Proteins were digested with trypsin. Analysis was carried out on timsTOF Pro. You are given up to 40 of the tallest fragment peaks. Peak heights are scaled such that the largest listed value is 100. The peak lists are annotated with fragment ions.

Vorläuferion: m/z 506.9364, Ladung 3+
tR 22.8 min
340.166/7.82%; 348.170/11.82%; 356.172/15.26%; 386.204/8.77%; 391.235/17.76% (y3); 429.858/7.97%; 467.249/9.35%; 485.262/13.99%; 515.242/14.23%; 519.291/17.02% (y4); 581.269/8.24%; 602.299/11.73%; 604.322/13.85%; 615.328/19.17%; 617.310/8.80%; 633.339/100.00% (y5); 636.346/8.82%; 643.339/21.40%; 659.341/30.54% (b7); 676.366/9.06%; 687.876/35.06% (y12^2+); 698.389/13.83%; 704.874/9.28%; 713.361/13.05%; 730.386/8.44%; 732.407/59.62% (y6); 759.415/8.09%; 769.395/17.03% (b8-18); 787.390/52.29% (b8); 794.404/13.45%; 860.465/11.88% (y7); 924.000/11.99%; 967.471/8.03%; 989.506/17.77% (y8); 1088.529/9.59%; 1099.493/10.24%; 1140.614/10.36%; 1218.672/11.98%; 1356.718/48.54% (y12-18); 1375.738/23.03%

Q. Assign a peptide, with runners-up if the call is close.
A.
* GSGTKVEQVNQLMK (99%)

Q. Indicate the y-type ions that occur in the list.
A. y3, y4, y5, y6, y7, y8 and y12.